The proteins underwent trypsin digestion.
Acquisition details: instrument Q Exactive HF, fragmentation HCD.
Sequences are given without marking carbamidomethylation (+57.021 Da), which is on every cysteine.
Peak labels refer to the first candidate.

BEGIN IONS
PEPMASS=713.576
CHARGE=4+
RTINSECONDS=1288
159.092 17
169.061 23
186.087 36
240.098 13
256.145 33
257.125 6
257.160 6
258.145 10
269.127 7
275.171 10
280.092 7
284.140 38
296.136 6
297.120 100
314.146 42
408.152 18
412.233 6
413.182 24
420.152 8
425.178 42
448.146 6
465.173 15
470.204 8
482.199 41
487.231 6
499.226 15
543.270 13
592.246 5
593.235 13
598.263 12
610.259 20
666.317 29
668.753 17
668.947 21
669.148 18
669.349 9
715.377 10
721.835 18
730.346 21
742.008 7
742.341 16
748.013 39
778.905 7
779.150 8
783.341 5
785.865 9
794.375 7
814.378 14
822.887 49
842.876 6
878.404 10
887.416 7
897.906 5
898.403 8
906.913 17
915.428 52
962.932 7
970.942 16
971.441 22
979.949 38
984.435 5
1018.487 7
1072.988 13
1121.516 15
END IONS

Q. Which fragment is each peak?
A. 159.092 imm. W, 169.061 b2, 186.087 int(GQ), 256.145 int(PW-CO), 257.125 int(QQ), 257.160 y2-H2O, 258.145 y2-NH3, 269.127 a3, 275.171 y2, 280.092 b3-NH3, 284.140 int(PW), 297.120 b3, 314.146 int(GQQ), 408.152 b4-NH3, 412.233 y3, 413.182 int(PWE), 425.178 b4, 465.173 b5-NH3, 470.204 int(PWEG), 482.199 b5, 487.231 y12+++, 543.270 y4, 592.246 b6-H2O, 593.235 b6-NH3, 598.263 int(PWEGQ), 610.259 b6, 666.317 y11++, 721.835 y12-NH3++, 730.346 y12++, 748.013 y19+++, 785.865 y13-NH3++, 794.375 y13++, 814.378 y14-NH3++, 822.887 y14++, 878.404 y15-NH3++, 906.913 y16-NH3++, 915.428 y16++, 970.942 y17-H2O++, 971.441 y17-NH3++, 979.949 y17++, 1018.487 y8, 1072.988 y18++, 1121.516 y19++

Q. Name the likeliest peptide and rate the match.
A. (-17.03)-QGQQGQPWEGQGQQGQQGFRDMHQK
Confidence in the match: very high, 99%
Other possibilities: n/a

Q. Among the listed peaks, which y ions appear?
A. y2, y3, y4, y8, y11, y12, y13, y14, y16, y17, y18 and y19.